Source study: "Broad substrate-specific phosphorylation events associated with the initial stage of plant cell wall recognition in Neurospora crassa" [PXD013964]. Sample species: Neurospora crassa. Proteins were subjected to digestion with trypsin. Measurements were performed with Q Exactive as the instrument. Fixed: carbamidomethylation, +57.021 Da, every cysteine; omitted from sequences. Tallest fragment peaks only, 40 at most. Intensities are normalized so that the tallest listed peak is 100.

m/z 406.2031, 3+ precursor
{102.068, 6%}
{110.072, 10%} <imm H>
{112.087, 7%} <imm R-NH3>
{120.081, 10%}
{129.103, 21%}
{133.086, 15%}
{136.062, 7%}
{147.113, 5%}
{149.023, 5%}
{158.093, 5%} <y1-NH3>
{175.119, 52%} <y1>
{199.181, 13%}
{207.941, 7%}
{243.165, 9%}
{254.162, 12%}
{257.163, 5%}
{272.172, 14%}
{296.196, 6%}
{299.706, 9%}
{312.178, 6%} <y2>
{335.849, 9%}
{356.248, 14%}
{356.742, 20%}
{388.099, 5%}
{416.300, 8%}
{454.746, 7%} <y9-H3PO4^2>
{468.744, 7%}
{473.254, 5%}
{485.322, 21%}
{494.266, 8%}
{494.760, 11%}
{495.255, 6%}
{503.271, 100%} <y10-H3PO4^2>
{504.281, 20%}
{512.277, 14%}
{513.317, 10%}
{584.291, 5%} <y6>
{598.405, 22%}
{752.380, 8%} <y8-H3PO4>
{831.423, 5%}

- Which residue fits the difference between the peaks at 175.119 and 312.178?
  The gap amounts to 137.059; the matching residue is histidine (H) at residue mass 137.059.

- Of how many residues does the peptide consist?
  It has 11 residues.

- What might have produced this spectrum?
  IPRVS(ph)GGGTHR
Confidence in the match: secure, 98%

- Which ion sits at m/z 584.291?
  m/z 584.291, ion y6, the last 6 residues (GGGTHR), charge 1+.

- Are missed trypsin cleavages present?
  1, located after R3.